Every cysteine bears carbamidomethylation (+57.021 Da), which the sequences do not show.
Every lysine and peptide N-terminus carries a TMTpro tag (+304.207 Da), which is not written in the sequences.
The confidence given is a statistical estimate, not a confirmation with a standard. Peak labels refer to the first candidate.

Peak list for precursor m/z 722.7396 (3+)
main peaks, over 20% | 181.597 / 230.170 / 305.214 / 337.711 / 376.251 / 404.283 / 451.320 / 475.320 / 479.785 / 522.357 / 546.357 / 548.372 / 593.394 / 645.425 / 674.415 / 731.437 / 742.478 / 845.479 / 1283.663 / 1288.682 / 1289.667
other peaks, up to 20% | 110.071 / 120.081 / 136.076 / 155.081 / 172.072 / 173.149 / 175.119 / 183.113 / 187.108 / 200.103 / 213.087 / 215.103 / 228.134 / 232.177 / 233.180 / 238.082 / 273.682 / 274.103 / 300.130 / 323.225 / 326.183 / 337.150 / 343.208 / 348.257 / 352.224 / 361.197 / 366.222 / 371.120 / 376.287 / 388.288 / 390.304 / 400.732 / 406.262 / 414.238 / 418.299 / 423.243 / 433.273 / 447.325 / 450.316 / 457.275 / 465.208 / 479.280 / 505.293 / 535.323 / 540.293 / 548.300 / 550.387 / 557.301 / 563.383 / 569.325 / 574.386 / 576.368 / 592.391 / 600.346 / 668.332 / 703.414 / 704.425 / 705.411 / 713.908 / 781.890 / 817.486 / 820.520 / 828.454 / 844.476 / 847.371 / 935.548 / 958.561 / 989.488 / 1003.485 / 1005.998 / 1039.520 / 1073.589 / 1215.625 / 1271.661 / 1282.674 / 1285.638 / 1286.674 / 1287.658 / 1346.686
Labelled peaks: 451.320 y_1+; 475.320 b_2+; 522.357 y_2+; 546.357 b_3+; 845.479 b_6+; 593.394 y_3+; 674.415 b_4+; 376.251 b_1+; 305.214 whole tag; 731.437 b_5+; 704.425 y_4-NH3+; 958.561 b_7+; 1346.686 b_11+; 935.548 y_6+; 200.103 int AQ; 228.134 int NL; 274.103 int S(+27.99)SA; 817.486 a_6+; 187.108 int DV-CO; 1073.589 b_8+; 348.257 a_1+; 820.520 y_5+; 300.130 int QGN; 828.454 b_6-NH3+; 172.072 int GN; 215.103 int DV; 576.368 y_3-NH3+; 447.325 a_2+
Match: AVAQGNLS(+27.99)SADVQAAK
Reliability: 80%
Also possible: AVAQGNLSS(+27.99)ADVQAAK (5%)
Same sequence; the site is what is uncertain.
From protein: Cytochrome b-c1 complex subunit 2, mitochondrial (Uqcrc2, Q9DB77) | Position in protein: 360-375 | Precursor neutral mass: 2165.197 Da

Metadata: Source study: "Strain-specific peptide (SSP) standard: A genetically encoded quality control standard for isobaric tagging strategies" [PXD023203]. Taxonomy: Mus musculus. The protease here was trypsin. The fragmentation method was HCD, and the measurements were made on Orbitrap Eclipse.